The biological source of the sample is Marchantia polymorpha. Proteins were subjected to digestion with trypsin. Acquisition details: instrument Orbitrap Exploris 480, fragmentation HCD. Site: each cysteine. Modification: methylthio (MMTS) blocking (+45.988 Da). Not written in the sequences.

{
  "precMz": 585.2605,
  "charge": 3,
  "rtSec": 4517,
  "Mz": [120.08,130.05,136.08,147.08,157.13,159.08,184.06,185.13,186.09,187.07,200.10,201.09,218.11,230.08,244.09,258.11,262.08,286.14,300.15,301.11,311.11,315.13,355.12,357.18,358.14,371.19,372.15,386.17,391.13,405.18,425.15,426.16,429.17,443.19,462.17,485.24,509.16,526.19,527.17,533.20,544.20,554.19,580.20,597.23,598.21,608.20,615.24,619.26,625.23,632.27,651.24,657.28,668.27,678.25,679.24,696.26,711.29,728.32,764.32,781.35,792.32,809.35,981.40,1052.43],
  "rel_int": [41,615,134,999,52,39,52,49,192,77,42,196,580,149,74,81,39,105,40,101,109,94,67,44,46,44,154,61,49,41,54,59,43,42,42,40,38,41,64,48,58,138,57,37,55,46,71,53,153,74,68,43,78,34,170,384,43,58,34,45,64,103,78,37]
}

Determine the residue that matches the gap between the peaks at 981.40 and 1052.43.
That is a gap of 71.03, so it matches alanine (A) (residue mass 71.04).

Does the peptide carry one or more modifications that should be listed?
Yes, modified as follows: oxidation on M2.

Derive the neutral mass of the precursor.
Computed: 1752.760 Da. Method: (m/z − 1.00728) × 3.

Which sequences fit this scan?
  YM[Oxidation]NEAALGDANADAIAQ	0.99

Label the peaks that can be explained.
130.05: y1-17 | 136.08: imm(Y) | 147.08: y1 | 157.13: internal-AL-28 | 159.08: internal-DA-28 | 185.13: internal-AL | 186.09: internal-AN | 187.07: internal-DA | 200.10: y2-18 | 201.09: y2-17 | 218.11: y2 | 244.09: internal-NE | 258.11: internal-ADA | 262.08: internal-M[Oxidation]N | 286.14: internal-LGD | 300.15: internal-DAI | 301.11: internal-DAN | 311.11: b2 | 315.13: internal-NEA | 357.18: internal-ALGD | 358.14: internal-GDAN | 371.19: internal-ADAI | 372.15: internal-DANA | 386.17: internal-NEAA | 391.13: internal-M[Oxidation]NE | 425.15: b3 | 462.17: internal-M[Oxidation]NEA | 554.19: b4 | 597.23: a5 | 608.20: b5-17 | 625.23: b5 | 632.27: b6-64 | 668.27: a6 | 678.25: b6-18 | 679.24: b6-17 | 696.26: b6 | 781.35: a7 | 792.32: b7-17 | 809.35: b7 | 981.40: b9 | 1052.43: b10

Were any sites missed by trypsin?
None present.